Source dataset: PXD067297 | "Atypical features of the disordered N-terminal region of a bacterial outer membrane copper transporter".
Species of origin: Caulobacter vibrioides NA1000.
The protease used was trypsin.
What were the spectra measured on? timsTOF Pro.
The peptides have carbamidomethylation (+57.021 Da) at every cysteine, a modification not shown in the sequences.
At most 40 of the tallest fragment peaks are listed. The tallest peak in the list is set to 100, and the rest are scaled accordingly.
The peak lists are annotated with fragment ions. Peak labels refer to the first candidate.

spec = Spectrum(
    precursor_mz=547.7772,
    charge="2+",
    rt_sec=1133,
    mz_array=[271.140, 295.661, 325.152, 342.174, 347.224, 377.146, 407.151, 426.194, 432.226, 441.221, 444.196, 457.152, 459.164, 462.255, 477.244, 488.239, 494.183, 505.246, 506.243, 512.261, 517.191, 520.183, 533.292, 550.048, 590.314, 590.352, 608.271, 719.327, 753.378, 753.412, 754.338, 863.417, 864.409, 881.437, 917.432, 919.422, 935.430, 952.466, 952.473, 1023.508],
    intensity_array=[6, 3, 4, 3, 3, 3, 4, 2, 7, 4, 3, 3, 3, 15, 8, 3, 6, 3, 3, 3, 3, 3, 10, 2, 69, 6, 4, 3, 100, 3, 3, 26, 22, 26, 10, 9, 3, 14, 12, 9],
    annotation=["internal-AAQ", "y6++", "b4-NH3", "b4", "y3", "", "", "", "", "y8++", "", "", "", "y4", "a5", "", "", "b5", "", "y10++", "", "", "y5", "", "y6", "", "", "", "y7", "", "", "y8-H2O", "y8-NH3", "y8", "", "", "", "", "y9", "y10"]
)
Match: AAAQYGADSIK
Confidence: near certain, 99%
Modified residues: none
Calculated mass: 1093.5404 Da
Precursor error: -0.5 ppm
Cleavages seen: 8 of 10
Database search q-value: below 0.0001
Protein match: DNA gyrase subunit B (gyrB, B8GXQ0)
Neutral mass: 1093.540 Da
Cleavage: one end was not made by the enzyme
Order not shown by the fragments: S9-K11